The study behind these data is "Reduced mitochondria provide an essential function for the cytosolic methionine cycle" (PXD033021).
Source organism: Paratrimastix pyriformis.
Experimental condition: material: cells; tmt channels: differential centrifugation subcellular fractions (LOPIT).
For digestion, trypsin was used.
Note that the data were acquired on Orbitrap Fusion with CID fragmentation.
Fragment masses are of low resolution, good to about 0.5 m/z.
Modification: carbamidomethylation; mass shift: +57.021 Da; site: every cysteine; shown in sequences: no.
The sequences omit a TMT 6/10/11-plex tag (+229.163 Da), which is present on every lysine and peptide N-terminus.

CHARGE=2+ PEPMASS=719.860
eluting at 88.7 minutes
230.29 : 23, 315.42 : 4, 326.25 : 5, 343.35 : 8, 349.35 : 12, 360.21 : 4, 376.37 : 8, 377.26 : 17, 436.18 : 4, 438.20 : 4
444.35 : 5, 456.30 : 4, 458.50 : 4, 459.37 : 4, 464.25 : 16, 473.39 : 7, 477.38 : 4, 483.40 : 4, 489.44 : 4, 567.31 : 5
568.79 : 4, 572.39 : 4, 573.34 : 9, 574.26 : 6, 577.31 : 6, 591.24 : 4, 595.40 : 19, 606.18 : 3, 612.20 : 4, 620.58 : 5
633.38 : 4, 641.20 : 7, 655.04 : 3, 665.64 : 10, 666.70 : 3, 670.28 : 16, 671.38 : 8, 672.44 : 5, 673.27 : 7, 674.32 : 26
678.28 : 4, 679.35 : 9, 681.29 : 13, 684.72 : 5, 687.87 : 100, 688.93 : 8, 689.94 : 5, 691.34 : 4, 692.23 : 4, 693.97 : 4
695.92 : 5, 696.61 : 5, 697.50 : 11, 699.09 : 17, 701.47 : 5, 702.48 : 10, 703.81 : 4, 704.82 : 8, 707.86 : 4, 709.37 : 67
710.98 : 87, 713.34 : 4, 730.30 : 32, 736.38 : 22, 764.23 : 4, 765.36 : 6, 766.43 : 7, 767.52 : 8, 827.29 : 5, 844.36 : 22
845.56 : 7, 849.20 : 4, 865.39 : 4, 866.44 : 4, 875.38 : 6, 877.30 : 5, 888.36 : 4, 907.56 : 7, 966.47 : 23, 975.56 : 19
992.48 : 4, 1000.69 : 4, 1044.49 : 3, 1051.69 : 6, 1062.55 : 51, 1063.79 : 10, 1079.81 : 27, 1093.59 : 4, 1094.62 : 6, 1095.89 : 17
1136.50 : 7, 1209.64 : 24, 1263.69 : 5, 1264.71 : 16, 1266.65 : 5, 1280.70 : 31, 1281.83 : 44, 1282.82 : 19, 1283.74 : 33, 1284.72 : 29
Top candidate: FSMNPCLGQR, probability 99%
Molecular formula: C58[13C]4H100N17[15N]O17S2
Theoretical neutral mass: 1437.7060 Da
Explained peaks: y3-NH3 at 343.35 | a1 at 349.35 | y3 at 360.21 | b1 at 377.26 | y4-NH3 at 456.30 | b2 at 464.25 | y4 at 473.39 | a3 at 567.31 | b3-H2O at 577.31 | b3 at 595.40 | y5 at 633.38 | a4 at 681.29 | b4-H2O at 691.34 | b4-NH3 at 692.23 | b4 at 709.37 | parent-H2O++ at 710.98 | y6-NH3 at 713.34 | y6 at 730.30 | y7 at 844.36 | b6 at 966.47 | y8 at 975.56 | y9-H2O at 1044.49 | y9 at 1062.55 | b8 at 1136.50 | b9 at 1264.71